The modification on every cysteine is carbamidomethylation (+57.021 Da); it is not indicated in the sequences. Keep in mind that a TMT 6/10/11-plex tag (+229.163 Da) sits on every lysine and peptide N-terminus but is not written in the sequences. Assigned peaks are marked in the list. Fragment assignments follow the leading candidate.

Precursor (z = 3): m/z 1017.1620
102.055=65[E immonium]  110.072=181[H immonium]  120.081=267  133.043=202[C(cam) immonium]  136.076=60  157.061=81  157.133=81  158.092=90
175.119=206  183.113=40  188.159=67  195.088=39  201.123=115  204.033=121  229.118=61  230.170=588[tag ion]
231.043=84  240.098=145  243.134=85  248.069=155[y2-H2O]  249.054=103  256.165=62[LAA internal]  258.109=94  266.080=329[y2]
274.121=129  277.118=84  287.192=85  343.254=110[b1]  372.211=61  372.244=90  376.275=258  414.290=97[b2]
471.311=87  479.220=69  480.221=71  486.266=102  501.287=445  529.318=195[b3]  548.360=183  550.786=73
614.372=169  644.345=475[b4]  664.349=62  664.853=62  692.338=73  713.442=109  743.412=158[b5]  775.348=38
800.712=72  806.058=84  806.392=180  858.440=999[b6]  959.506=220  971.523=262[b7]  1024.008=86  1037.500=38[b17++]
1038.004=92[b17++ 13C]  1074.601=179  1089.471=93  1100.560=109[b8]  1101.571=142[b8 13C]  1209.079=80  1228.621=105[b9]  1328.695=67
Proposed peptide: LADDVDLEQVANETHGHVGADLAALCS 0.90
PTMs: only the fixed ones
Theoretical neutral mass: 3048.4661 Da
Error: -0.6 ppm
Explained intensity: 46%
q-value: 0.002
Source protein: Transitional endoplasmic reticulum ATPase (Vcp, Q01853)
Taxon: Mus musculus
Observed mass: 3048.464 Da
Termini: one end was not made by the enzyme

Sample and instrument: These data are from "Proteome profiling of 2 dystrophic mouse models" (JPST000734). Taxon: Mus musculus. Sample conditions: strain: C57BL/6 background; material: tibialis anterior muscle; health: mixed: healthy and Duchenne muscular dystrophy models; time: 16 weeks of age; multiplexed genotypes: wild type, mdx, mdx52 (3 mice each); fraction: IEF fraction 09. Proteins were subjected to digestion with trypsin. Instrument: Q Exactive, HCD.